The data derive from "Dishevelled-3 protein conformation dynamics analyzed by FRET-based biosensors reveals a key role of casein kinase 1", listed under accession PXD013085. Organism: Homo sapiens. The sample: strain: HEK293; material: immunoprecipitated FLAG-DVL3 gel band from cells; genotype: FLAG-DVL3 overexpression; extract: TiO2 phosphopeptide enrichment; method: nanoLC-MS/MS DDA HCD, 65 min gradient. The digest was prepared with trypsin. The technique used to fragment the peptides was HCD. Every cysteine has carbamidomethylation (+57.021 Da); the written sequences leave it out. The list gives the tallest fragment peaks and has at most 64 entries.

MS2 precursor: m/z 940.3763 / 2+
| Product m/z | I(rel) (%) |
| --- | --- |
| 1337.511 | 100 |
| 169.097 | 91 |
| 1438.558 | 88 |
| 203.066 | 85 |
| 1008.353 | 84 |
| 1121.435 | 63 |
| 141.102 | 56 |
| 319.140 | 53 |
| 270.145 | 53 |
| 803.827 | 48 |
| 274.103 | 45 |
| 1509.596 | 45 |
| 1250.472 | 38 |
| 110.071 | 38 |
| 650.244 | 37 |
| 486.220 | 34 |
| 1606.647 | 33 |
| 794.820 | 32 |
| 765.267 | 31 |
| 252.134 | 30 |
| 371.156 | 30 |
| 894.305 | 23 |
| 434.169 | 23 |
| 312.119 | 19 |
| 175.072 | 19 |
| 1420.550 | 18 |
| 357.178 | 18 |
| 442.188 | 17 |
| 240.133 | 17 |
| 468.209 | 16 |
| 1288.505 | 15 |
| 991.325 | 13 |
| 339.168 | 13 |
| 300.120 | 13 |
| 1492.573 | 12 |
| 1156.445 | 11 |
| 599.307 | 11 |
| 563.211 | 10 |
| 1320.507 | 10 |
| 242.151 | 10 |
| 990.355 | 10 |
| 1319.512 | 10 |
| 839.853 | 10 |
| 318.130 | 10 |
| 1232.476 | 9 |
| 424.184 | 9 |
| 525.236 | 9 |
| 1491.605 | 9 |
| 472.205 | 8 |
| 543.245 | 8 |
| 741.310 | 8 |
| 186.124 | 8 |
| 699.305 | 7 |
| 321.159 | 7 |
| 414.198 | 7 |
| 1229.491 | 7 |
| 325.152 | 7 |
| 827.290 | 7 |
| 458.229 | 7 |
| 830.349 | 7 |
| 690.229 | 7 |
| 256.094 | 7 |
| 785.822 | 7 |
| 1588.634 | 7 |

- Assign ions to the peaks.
  - 319.140: y(2) +HY
- 434.169: y(3) +D
- 563.211: y(4) +E
- 650.244: y(5) +S
- 765.267: y(6) +D
- 894.305: y(7) +E
- 1008.353: y(8) +N
- 1121.435: y(9) +I
- 1250.472: y(10) +E
- 1337.511: y(11) +S
- 1438.558: y(12) +T
- 1509.596: y(13) +A
- 1606.647: y(14) +P
- 803.827: y(14)^2
- 203.066: b(2) +SD
- 274.103: b(3) +A
- 371.156: b(4) +P
- 442.188: b(5) +A
- 543.245: b(6) +T
- 991.325: y(8)-NH3
- 1232.476: y(10)-H2O
- 1319.512: y(11)-H2O
- 1420.550: y(12)-H2O
- 1492.573: y(13)-NH3
- 1588.634: y(14)-H2O
- 794.820: y(14)-H2O^2
- 830.349: y(15)-H2O^2
- 256.094: b(3)-H2O
- 424.184: b(5)-H2O
- 741.310: b(8)-H2O
- 175.072: a(2)
- 414.198: a(5)
- 141.102: internal AP-CO
- 169.097: internal AP
- 240.133: internal APA
- 252.134: internal PAT-H2O
- 270.145: internal PAT
- 300.120: internal TSE-H2O
- 318.130: internal TSE
- 339.168: internal EIN-H2O
- 357.178: internal EIN
- 472.205: internal INED
- 486.220: internal EINE
- 110.071: immonium H
- 1320.507: y(11)-H2O 13C

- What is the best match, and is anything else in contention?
  SDAPATSEINEDSEDHY - very strong

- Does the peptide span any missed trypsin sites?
  No.

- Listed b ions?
  b2, b3, b4, b5 and b6.

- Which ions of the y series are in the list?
  y2, y3, y4, y5, y6, y7, y8, y9, y10, y11, y12, y13 and y14.